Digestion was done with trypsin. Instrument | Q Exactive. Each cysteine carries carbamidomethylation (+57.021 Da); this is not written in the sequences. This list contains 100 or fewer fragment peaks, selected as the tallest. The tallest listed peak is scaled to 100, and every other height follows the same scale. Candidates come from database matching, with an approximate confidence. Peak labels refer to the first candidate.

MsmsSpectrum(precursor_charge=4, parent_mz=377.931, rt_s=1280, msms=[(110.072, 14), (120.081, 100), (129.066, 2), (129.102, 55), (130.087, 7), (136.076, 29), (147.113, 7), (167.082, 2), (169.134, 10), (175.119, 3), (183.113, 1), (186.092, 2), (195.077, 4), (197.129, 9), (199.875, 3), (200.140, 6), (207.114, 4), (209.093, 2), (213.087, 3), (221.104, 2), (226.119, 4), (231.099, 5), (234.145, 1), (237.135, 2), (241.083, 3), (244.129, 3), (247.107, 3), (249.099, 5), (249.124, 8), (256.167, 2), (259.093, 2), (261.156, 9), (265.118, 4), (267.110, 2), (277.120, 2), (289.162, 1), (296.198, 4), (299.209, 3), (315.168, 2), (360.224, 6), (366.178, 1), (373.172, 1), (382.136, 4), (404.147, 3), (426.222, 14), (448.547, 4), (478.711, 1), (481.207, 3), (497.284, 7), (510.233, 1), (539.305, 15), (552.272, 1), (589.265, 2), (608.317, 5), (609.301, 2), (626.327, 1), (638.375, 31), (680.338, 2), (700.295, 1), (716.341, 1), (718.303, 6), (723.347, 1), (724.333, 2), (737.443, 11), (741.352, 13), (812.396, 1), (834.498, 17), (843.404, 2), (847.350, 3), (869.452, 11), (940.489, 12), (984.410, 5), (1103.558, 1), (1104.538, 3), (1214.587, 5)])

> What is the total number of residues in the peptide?
12 residues.

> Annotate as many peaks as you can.
147.11: y1 +K, 261.16: y2 +N, 360.22: y3 +V, 497.28: y4 +H, 626.33: y5 +E, 741.35: y6 +D, 869.45: y7 +K, 940.49: y8 +A, 1103.56: y9 +Y, 552.27: y9(2+), 277.12: b2 +FE, 129.10: y1-H2O, 130.09: y1-NH3, 244.13: y2-NH3, 608.32: y5-H2O, 609.30: y5-NH3, 723.35: y6-H2O, 724.33: y6-NH3, 426.22: y7-H2O(2+), 1214.59: y10-H2O, 249.12: a2, 231.10: internal EE-CO, 237.14: internal HV, 241.08: internal EE-H2O, 249.10: internal EH-H2O, 259.09: internal EE, 267.11: internal EH, 315.17: internal AKD, 366.18: internal EHV, 373.17: internal KDE, 382.14: internal DEH, 481.21: internal DEHV, 510.23: internal KDEH, 110.07: H immonium, 120.08: F immonium, 136.08: Y immonium

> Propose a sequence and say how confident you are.
FEEYAKDEHVNK
Confidence: very strong
Looks chimeric with: AKVPVVIHNR, 3+, precursor 378.24. Ions: 175.12: y1, 200.14: b2, 289.16: y2, 299.21: b3, 539.31: y4, 638.38: y5, 737.44: y6, 834.50: y7